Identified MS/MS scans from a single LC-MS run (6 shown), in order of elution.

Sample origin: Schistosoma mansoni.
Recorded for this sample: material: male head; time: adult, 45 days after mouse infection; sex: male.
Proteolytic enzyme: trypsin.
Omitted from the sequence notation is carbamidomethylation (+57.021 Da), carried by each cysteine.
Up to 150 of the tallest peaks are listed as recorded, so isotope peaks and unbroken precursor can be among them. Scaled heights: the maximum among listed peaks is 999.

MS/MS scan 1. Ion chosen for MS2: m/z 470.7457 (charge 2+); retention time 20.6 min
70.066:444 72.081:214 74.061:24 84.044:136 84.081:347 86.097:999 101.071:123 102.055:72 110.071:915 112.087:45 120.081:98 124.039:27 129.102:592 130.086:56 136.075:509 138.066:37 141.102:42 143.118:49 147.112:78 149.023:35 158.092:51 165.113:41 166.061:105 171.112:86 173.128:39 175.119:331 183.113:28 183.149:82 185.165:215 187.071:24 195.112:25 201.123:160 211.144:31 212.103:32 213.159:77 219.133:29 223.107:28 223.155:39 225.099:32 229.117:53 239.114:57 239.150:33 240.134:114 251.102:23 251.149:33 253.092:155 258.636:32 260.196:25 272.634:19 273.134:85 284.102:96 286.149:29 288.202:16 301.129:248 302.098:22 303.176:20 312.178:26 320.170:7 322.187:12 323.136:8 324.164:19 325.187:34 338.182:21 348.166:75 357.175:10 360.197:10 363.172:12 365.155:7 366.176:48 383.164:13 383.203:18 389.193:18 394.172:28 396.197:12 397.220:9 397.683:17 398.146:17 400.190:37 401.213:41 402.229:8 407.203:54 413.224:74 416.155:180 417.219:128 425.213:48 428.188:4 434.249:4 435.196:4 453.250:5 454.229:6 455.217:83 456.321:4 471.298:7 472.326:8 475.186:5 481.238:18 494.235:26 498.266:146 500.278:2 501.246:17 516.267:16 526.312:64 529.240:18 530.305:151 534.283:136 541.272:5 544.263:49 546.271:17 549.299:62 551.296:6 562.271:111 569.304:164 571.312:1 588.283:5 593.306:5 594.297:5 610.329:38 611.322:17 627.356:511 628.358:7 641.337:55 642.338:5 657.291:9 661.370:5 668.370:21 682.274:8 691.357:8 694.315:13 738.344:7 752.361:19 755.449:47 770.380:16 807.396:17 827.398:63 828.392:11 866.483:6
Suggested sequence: LGEDITHR
Conf.: secure
Theoretical neutral mass: 939.4774 Da
Backbone bonds with an ion: 7 of 7
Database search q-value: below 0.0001
Protein match: Translation initiation factor eIF2B subunit gamma (A0A3Q0KV47)
Precursor neutral mass: 939.477 Da
Peak annotations: 74.061 is immonium T, 84.044 is immonium E-H2O, 86.097 is immonium L/I, 102.055 is immonium E, 110.071 is immonium H, 112.087 is immonium R-NH3, 143.118 is a2, 158.092 is y1-NH3, 171.112 is b2, 175.119 is y1, 302.098 is int(GED), 312.178 is y2, 396.197 is y3-NH3, 413.224 is y3, 526.312 is y4, 641.337 is y5, 642.338 is y5 isotope, 752.361 is y6-H2O, 770.380 is y6, 827.398 is y7

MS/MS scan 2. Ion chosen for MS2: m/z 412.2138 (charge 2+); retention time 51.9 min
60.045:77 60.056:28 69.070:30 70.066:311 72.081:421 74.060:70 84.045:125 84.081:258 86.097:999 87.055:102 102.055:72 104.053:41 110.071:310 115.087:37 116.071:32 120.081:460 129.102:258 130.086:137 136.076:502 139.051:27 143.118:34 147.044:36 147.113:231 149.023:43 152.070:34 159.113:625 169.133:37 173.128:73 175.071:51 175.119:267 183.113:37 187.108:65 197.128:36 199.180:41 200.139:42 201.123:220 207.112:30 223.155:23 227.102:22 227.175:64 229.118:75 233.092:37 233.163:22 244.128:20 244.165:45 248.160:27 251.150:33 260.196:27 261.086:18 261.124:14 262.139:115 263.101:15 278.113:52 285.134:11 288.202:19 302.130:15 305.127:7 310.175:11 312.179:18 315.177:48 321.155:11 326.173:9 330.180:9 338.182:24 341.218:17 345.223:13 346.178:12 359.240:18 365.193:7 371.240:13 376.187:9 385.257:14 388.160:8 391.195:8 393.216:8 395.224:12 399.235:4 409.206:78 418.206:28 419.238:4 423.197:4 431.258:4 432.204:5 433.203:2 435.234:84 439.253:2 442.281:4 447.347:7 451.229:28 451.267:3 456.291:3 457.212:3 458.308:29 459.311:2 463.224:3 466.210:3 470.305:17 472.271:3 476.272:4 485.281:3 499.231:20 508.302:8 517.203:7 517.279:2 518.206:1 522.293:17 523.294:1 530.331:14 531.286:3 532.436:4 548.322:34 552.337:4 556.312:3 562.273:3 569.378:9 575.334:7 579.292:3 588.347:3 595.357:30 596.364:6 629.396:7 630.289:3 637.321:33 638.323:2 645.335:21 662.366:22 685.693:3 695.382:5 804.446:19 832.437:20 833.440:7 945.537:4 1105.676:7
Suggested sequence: SVDLFDK
Conf.: secure
Theoretical neutral mass: 822.4123 Da
Backbone bonds with an ion: 5 of 6
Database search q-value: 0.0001
Precursor neutral mass: 822.413 Da
Peak annotations: 60.045 is a1, 72.081 is immonium V, 84.081 is immonium K-NH3, 86.097 is immonium L/I, 120.081 is immonium F, 129.102 is y1-H2O, 130.086 is y1-NH3, 147.113 is y1, 159.113 is a2, 187.108 is b2, 201.123 is int(DL-CO), 229.118 is int(DL), 244.128 is y2-H2O, 262.139 is y2, 263.101 is int(FD), 302.130 is b3, 376.187 is int(DLF), 391.195 is y3-H2O, 409.206 is y3, 522.293 is y4, 523.294 is y4 isotope, 637.321 is y5, 638.323 is y5 isotope

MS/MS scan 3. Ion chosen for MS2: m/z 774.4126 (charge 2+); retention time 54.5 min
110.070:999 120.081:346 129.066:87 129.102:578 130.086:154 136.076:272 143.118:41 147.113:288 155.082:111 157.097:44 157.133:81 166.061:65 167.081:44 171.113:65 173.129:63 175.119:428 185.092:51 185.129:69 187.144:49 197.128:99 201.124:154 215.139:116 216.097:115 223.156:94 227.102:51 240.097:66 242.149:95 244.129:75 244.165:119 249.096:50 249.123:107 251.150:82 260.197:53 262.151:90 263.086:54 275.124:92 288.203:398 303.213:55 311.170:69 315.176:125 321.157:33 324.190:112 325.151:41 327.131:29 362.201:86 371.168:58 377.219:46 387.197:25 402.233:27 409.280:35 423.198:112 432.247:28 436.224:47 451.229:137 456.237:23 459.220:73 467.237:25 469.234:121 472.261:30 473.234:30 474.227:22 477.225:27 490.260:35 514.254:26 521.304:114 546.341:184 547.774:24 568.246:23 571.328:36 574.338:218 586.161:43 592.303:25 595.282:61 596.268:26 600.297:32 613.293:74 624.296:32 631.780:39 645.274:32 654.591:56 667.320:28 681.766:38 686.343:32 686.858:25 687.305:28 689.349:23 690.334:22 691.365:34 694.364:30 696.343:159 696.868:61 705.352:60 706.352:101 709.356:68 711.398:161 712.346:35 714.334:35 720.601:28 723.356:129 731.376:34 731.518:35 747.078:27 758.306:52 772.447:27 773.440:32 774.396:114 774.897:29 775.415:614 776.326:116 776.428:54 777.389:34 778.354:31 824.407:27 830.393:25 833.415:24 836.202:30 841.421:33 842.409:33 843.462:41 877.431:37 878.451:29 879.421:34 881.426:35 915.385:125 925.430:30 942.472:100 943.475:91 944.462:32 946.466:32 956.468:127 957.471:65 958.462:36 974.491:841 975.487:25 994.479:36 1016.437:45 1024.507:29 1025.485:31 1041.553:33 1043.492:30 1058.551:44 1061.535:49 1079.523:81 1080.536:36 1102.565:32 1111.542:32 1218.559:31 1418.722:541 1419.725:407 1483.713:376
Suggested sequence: (pyro)-QIVIHPTASQQTNK
Conf.: secure
Theoretical neutral mass: 1546.8104 Da
Backbone bonds with an ion: 8 of 13
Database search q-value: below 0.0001
Protein match: Putative mitochondrial carrier (G4VHS7)
Precursor neutral mass: 1546.811 Da
Peak annotations: 110.070 is immonium H, 129.102 is y1-H2O, 130.086 is y1-NH3, 147.113 is y1, 197.128 is a2, 244.129 is y2-NH3, 324.190 is b3, 362.201 is y3, 473.234 is y4-NH3, 490.260 is y4, 546.341 is a5, 574.338 is b5, 600.297 is y5-H2O, 613.293 is int(PTASQQ), 705.352 is y6, 843.462 is b8, 877.431 is y8, 956.468 is y9-H2O, 957.471 is y9-H2O isotope, 974.491 is y9, 975.487 is y9 isotope, 1041.553 is b10-NH3, 1058.551 is b10, 1111.542 is y10

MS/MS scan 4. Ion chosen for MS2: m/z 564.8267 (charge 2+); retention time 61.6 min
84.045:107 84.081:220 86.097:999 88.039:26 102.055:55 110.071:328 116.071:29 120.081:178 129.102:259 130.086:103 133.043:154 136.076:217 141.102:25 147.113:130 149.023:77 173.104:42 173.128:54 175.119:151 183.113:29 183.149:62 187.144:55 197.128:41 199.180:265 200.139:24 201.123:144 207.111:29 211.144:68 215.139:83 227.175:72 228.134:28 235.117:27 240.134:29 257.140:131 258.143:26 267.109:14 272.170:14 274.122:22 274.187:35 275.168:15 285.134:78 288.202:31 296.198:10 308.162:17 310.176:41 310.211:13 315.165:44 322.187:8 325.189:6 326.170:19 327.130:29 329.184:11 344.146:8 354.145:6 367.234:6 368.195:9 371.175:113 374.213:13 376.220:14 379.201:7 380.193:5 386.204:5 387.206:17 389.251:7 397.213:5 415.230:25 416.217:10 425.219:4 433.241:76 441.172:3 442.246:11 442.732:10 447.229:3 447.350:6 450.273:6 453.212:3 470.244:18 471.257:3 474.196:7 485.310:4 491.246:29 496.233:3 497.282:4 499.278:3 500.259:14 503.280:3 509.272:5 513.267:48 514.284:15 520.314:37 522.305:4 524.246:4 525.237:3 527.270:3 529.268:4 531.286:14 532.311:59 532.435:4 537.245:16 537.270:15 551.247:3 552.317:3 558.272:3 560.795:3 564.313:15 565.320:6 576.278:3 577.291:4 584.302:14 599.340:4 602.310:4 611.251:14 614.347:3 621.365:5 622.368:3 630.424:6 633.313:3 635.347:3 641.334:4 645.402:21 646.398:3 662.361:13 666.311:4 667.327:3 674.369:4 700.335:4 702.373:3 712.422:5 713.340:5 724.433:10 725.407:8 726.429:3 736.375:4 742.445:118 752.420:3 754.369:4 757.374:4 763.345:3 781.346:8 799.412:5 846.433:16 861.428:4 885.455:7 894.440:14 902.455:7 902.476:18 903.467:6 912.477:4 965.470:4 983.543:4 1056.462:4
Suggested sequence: LICPLVGTQK
Conf.: secure
Theoretical neutral mass: 1127.6373 Da
Backbone bonds with an ion: 7 of 9
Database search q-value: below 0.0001
Protein match: Ig-like domain-containing protein (A0A5K4FAN4)
Precursor neutral mass: 1127.639 Da
Peak annotations: 84.045 is immonium Q-NH3, 84.081 is immonium K-NH3, 86.097 is immonium L/I, 129.102 is y1-H2O, 130.086 is y1-NH3, 133.043 is immonium C(cam), 147.113 is y1, 199.180 is a2, 227.175 is b2, 240.134 is int(VGT-H2O), 258.143 is int(VGT), 275.168 is y2, 310.211 is int(PLV), 367.234 is int(PLVG), 371.175 is int(ICP), 376.220 is y3, 386.204 is int(VGTQ), 387.206 is b3, 415.230 is y4-H2O, 416.217 is y4-NH3, 433.241 is y4, 442.732 is y8-H2O^2, 470.244 is int(CPLV), 499.278 is y9-H2O^2, 532.311 is y5, 724.433 is y7-H2O, 742.445 is y7, 885.455 is y8-NH3, 902.476 is y8

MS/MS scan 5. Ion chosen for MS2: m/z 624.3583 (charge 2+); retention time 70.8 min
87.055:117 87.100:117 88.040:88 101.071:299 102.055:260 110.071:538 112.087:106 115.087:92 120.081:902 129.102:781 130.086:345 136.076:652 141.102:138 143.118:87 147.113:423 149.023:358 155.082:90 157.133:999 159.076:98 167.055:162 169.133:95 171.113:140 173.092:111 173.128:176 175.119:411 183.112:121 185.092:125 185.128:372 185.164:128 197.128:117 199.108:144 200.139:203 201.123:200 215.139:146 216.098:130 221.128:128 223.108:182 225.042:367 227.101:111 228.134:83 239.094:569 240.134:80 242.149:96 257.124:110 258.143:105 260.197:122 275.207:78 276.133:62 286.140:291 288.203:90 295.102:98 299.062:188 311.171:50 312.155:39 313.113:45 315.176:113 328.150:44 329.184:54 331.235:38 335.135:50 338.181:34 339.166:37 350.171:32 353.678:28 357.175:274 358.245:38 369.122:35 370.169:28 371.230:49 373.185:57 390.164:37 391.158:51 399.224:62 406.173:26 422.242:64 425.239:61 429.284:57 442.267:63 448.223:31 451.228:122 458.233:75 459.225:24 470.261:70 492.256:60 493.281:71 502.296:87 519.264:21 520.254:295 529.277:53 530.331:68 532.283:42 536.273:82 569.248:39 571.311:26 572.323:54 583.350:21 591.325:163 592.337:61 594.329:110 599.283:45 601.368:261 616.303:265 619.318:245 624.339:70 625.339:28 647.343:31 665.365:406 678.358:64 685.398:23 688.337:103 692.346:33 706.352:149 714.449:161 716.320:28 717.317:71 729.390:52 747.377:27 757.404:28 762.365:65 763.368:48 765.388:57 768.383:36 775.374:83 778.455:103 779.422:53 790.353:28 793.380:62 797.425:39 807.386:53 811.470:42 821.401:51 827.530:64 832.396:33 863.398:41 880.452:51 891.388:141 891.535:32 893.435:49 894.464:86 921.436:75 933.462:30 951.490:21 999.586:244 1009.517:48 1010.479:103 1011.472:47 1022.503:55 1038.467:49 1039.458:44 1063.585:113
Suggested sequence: AIGDLIATAM(ox)KK
Conf.: probable
Theoretical neutral mass: 1246.6955 Da
Backbone bonds with an ion: 10 of 11
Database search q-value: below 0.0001
Precursor neutral mass: 1246.702 Da
Peak annotations: 88.040 is immonium D, 129.102 is y1-H2O, 130.086 is y1-NH3, 147.113 is y1, 157.133 is a2, 185.128 is b2, 242.149 is b3, 275.207 is y2, 286.140 is int(IGD), 329.184 is a4, 339.166 is b4-H2O, 357.175 is b4, 358.245 is y3-CH4SO, 399.224 is int(IGDL), 422.242 is y3, 429.284 is y4-CH4SO, 442.267 is a5, 448.223 is int(TAM(ox)K), 470.261 is b5, 493.281 is y4, 530.331 is y5-CH4SO, 583.350 is b6, 594.329 is y5, 601.368 is y6-CH4SO, 665.365 is y6, 714.449 is y7-CH4SO, 778.455 is y7, 827.530 is y8-CH4SO, 891.535 is y8, 999.586 is y10-CH4SO, 1063.585 is y10

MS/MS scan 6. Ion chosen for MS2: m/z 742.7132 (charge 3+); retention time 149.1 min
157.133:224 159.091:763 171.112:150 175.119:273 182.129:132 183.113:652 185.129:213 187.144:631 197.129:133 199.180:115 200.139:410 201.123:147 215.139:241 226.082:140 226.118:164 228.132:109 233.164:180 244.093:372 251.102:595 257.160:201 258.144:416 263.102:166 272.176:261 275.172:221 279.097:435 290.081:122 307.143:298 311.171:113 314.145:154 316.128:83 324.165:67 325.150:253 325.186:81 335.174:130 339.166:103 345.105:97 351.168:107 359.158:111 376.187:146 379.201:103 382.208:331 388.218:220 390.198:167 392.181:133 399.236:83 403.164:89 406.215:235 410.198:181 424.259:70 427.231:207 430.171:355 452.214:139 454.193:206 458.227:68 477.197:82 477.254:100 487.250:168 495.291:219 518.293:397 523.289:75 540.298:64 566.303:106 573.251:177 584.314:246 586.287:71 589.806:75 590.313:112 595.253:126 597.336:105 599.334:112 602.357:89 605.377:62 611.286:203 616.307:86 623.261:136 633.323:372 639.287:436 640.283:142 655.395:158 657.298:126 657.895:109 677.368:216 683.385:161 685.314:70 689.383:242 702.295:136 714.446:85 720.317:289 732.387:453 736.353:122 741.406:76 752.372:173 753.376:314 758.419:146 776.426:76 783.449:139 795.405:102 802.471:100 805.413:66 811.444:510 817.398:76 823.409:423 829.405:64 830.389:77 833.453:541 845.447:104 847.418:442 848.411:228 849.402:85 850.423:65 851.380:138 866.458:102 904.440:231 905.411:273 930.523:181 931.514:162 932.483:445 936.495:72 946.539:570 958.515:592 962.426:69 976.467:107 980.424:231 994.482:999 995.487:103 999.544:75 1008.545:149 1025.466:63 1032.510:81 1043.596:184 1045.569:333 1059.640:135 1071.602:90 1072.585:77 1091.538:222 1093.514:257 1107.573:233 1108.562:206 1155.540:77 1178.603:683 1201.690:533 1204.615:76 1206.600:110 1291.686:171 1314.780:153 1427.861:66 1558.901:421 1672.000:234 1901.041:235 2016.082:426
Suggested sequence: ARPGTTVQFLCELSTITGM(ox)K
Conf.: probable
Theoretical neutral mass: 2225.1184 Da
Backbone bonds with an ion: 10 of 19
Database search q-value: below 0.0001
Precursor neutral mass: 2225.118 Da
Peak annotations: 351.168 is y3, 388.218 is y4-CH4SO, 452.214 is y4, 566.303 is b6-H2O, 584.314 is b6, 616.307 is b11^2, 683.385 is b7, 689.383 is y7-CH4SO, 736.353 is y7-NH3, 753.376 is y7, 783.449 is a8, 802.471 is y8-CH4SO, 811.444 is b8, 866.458 is y8, 931.514 is y9-CH4SO, 958.515 is b9, 1043.596 is a10, 1071.602 is b10, 1091.538 is y10-CH4SO, 1155.540 is y10